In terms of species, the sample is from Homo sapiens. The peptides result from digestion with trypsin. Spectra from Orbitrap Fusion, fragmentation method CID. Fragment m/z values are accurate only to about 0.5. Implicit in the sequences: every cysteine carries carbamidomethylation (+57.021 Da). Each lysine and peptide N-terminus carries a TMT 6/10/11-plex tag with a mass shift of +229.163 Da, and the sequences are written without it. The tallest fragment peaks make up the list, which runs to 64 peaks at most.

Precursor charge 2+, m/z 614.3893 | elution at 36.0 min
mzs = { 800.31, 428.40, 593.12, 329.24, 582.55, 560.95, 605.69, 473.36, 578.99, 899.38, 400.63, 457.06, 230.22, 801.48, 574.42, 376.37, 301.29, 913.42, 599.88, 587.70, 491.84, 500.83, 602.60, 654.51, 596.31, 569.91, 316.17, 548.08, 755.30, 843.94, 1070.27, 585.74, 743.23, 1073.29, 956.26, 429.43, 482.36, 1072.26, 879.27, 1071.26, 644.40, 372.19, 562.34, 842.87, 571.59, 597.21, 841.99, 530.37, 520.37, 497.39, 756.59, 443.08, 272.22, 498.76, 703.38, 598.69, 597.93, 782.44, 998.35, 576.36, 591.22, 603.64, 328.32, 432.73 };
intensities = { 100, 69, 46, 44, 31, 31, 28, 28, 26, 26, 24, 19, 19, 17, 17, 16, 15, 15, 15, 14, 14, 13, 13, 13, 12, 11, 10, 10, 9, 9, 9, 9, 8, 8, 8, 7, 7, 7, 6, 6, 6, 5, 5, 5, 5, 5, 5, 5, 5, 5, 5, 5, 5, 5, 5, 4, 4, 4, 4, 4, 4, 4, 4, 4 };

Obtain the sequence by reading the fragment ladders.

Precursor (2+) at m/z 614.3893: neutral mass 1226.764 Da.

Starting from water plus a proton (19.018), the y series reads from the C-terminus:
y1 376.37: +357.35 = K(+229.16)
y2 473.36: +96.99 = P
y3 574.42: +101.06 = T
y4 703.38: +128.96 = E
y5 800.31: +96.93 = P
y6 899.38: +99.07 = V
End of the y ladder to MH+: 328.39 = V with the terminal +229.16

Take a proton (1.007) as the start and read the b series from the N-terminus:
b1 329.24: +328.23 = V with the terminal +229.16
b2 428.40: +99.16 = V
b4 654.51: +226.11 = a gap (could be E + P, or L/I + L/I, in either order)
b5 755.30: +100.79 = T
Mass difference, last b ion to MH+ minus H2O: 454.46 = a gap (could be K(+229.16) + P, in either order)

The matching peptide is VVPETPK; 1226.764 Da is its calculated mass.

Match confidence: 0.99
Peaks accounted for: 301.29 a1, 329.24 b1, 376.37 y1, 428.40 b2, 429.43 b2 isotope, 473.36 y2, 497.39 a3, 574.42 y3, 605.69 precursor-H2O^2, 654.51 b4, 703.38 y4, 755.30 b5, 782.44 y5-H2O, 800.31 y5, 801.48 y5 isotope, 899.38 y6